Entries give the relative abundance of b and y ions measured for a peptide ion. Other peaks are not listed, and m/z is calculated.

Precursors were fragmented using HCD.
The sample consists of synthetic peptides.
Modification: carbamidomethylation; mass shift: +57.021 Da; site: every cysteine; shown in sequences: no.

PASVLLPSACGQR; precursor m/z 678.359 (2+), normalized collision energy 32
169.097 -> I=1000 = b2
175.119 -> I=300 = y1
256.129 -> I=1300 = b3
355.198 -> I=1700 = b4
388.179 -> I=200 = y7(2+)
468.282 -> I=1700 = b5
520.230 -> I=100 = y4
581.366 -> I=400 = b6
775.352 -> I=10000 = y7
888.436 -> I=2900 = y8
1001.520 -> I=2700 = y9
1100.588 -> I=500 = y10
1187.620 -> I=1300 = y11
1258.657 -> I=500 = y12

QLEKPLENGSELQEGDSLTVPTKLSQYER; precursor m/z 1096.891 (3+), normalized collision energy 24
242.150 -> I=1111 = b2
371.193 -> I=2222 = b3
561.301 -> I=2222 = y9(2+)
761.417 -> I=2222 = y13(2+)
1097.055 -> I=10000 = y19(2+)
1121.595 -> I=8887 = y9
1395.693 -> I=6665 = y25(2+)

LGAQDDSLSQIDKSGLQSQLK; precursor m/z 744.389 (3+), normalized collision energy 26
147.113 -> I=278 = y1
171.113 -> I=2222 = b2
242.150 -> I=1389 = b3
370.208 -> I=1389 = b4
475.287 -> I=555 = y4
485.235 -> I=833 = b5
494.793 -> I=833 = y9(2+)
552.306 -> I=555 = y10(2+)
600.262 -> I=278 = b6
603.346 -> I=555 = y5
608.848 -> I=555 = y11(2+)
672.878 -> I=555 = y12(2+)
716.394 -> I=2500 = y13(2+)
772.936 -> I=1111 = y14(2+)
773.452 -> I=1666 = y7
816.452 -> I=3057 = y15(2+)
860.484 -> I=1111 = y8
873.965 -> I=3889 = y16(2+)
922.455 -> I=555 = b18(2+)
931.479 -> I=10000 = y17(2+)
988.579 -> I=278 = y9
995.508 -> I=3611 = y18(2+)
1015.469 -> I=278 = b10
1031.027 -> I=2222 = y19(2+)
1059.537 -> I=6113 = y20(2+)
1103.605 -> I=555 = y10

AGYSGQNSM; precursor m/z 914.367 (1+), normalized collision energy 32
150.058 -> I=2467 = y1
237.090 -> I=2467 = y2
292.129 -> I=8960 = b3
351.133 -> I=10000 = y3
379.161 -> I=5713 = b4
436.183 -> I=9351 = b5
564.241 -> I=7144 = b6
623.245 -> I=2208 = y6
678.284 -> I=6235 = b7
765.316 -> I=2467 = b8

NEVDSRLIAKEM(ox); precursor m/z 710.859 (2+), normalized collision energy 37
166.053 -> I=6802 = y1
244.093 -> I=10000 = b2
295.096 -> I=2400 = y2
343.161 -> I=2300 = b3
351.164 -> I=300 = b6(2+)
407.706 -> I=300 = b7(2+)
423.191 -> I=3601 = y3
458.188 -> I=300 = b4
482.268 -> I=2500 = y8(2+)
494.228 -> I=3000 = y4
539.782 -> I=300 = y9(2+)
545.220 -> I=200 = b5
563.814 -> I=200 = b10(2+)
589.316 -> I=900 = y10(2+)
607.312 -> I=600 = y5
628.336 -> I=3899 = b11(2+)
653.837 -> I=400 = y11(2+)
701.321 -> I=3301 = b6
720.396 -> I=300 = y6
814.405 -> I=3000 = b7
927.489 -> I=5098 = b8
963.529 -> I=1500 = y8
998.527 -> I=6602 = b9
1078.556 -> I=2000 = y9
1126.621 -> I=6602 = b10
1177.625 -> I=1400 = y10
1255.664 -> I=900 = b11